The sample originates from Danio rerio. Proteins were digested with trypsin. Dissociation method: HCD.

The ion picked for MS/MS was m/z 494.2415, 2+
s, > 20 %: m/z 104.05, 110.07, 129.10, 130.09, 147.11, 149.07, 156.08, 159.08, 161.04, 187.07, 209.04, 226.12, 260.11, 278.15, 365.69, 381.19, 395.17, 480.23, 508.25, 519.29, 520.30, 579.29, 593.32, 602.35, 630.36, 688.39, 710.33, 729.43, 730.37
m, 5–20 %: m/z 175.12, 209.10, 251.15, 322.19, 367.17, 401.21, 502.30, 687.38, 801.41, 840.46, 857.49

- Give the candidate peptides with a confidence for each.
  DAAHLAMMK, probability 99%

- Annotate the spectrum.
  104.05 (imm(M)) | 110.07 (imm(H)) | 129.10 (y1-H2O) | 130.09 (y1-NH3) | 147.11 (y1) | 159.08 (a2) | 187.07 (b2) | 209.10 (int(AH)) | 251.15 (int(HL)) | 278.15 (y2) | 322.19 (int(AHL)) | 365.69 (y6 2+) | 367.17 (a4) | 395.17 (b4) | 401.21 (y7 2+) | 480.23 (y4) | 508.25 (b5) | 579.29 (b6) | 593.32 (y5) | 710.33 (b7) | 730.37 (y6) | 801.41 (y7)
Likely interfering peptide: MQVQVVER, 2+, precursor 494.77. Ions: 175.12 (y1) | 260.11 (b2) | 502.30 (y4) | 630.36 (y5) | 729.43 (y6) | 857.49 (y7)